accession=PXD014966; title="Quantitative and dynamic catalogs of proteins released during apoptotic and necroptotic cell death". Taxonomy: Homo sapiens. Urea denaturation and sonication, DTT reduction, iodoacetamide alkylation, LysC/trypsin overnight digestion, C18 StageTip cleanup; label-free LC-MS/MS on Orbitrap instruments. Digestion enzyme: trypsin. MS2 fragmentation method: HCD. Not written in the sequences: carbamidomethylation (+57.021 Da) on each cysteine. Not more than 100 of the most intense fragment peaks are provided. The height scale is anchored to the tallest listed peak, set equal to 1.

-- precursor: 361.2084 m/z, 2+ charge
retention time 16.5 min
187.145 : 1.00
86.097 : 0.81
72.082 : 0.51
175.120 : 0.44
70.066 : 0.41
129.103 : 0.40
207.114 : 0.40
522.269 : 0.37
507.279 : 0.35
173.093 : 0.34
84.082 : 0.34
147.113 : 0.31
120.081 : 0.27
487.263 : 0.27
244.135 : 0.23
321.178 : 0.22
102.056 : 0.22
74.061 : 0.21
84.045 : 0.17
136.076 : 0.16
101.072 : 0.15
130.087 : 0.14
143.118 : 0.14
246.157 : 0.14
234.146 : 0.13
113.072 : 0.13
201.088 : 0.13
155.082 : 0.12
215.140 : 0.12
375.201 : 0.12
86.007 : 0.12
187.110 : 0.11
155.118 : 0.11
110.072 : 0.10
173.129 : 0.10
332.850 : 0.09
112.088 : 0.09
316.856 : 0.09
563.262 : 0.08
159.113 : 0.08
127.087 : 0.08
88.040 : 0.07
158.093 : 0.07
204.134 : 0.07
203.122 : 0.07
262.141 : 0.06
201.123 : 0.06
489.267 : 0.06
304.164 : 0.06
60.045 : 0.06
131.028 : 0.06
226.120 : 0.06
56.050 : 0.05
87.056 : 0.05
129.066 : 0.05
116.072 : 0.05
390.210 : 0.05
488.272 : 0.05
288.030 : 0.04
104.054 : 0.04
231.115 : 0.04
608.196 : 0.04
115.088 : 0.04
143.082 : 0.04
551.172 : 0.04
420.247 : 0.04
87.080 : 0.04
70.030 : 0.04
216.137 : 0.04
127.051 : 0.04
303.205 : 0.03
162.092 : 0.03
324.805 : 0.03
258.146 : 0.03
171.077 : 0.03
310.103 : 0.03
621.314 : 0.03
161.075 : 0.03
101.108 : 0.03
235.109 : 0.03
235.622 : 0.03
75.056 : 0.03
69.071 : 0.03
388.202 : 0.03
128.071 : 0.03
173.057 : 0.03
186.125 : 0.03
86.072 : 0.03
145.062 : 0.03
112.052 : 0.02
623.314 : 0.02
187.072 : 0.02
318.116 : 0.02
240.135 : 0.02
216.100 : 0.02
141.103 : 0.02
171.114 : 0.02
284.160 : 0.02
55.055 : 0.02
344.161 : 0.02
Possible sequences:
  TLSVSSK - 98%
PTMs: none
Elemental formula: C30H56N8O12
Monoisotopic mass: 720.4018 Da
Precursor mass error: +0.7 ppm
Intensity explained: 40%
Backbone bonds with an ion: 5 of 6
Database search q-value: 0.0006
Protein match: Proline-, glutamic acid- and leucine-rich protein 1 (PELP1, Q8IZL8)
Species: Homo sapiens
Neutral mass: 720.402 Da
Order taken from the database: T1-L2
Peak assignments: 147.113: y(1), 234.146: y(2), 321.178: y(3), 420.247: y(4), 507.279: y(5), 215.140: b(2), 488.272: b(5), 129.103: y(1)-18, 130.087: y(1)-17, 216.137: y(2)-18, 489.267: y(5)-18, 284.160: b(3)-18, 74.061: a(1), 187.145: a(2), 60.045: imm. S, 72.082: imm. V, 84.082: imm. K-17, 86.097: imm. L/I, 101.108: imm. K